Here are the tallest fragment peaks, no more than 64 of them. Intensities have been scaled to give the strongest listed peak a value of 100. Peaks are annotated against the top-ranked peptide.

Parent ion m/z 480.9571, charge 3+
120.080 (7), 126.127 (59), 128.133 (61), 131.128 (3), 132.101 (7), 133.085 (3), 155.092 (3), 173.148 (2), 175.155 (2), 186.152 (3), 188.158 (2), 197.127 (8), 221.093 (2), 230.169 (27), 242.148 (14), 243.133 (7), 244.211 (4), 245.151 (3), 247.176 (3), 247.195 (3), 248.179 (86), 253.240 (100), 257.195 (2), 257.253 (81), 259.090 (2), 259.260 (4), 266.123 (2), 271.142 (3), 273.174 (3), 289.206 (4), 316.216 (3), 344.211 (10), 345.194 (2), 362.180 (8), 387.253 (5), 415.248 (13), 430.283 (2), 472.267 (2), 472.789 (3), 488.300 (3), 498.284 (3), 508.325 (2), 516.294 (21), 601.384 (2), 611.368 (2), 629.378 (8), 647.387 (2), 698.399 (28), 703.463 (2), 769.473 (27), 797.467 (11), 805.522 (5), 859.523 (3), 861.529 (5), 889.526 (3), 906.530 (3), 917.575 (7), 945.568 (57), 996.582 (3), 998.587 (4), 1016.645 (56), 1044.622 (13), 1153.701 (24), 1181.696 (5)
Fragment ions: nothing assigned
Leading candidate: none found
Precursor neutral mass: 1439.849 Da

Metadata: Derived from Homo sapiens. The study searches for MHC class I-presented tumor-specific antigens in colorectal cancer using a proteogenomic approach with personalized RNA-seq databases. Immunopeptidomes were profiled from colorectal cancer cell lines (four TMT-multiplexed technical replicates per line) and from patient tumors with matched normal adjacent tissue multiplexed in one run per patient. The sample: material: cells; strain: COLO 205; clinical group: colon adenocarcinoma; extract: MHC class I immunoprecipitation (W6/32); tmt channels: four technical replicates of one cell line (126-129). Proteins were cut into peptides with trypsin. Instrument | Orbitrap Exploris 480.